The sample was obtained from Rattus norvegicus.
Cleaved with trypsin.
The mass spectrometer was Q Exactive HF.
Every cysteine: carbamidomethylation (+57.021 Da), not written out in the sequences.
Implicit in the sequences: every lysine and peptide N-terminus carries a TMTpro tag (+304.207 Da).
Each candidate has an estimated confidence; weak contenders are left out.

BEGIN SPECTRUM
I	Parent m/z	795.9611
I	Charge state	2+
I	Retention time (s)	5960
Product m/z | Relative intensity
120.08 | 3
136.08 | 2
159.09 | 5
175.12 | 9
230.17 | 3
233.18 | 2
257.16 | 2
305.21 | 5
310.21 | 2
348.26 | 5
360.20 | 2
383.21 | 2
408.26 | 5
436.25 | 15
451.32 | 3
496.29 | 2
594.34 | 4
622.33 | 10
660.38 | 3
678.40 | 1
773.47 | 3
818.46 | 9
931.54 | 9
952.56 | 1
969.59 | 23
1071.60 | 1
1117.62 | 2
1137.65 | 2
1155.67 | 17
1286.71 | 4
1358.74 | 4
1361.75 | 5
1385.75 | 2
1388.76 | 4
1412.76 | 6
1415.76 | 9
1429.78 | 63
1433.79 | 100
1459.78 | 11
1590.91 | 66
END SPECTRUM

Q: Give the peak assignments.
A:
y1 +R	175.12
y5	660.38
y6 +L	773.47
y8 +PV	969.59
y9 +W	1155.67
b1 +M	436.25
b2 +W	622.33
b4 +PV	818.46
b5 +L	931.54
b6 +W	1117.62
y2-NH3	257.16
y8-NH3	952.56
y9-H2O	1137.65
a1	408.26
a2	594.34
precursor	1590.91
PVL internal	310.21
WPV internal	383.21
WPVL internal	496.29
immonium W	159.09
whole tag	305.21

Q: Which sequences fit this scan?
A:
1. MWPVLWTVVR: 99%

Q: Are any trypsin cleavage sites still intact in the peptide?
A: No.

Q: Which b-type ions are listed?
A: b1, b2, b4, b5 and b6.

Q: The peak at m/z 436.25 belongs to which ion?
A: m/z 436.25 is due to b1, that is, the first residue (M), charge 1+.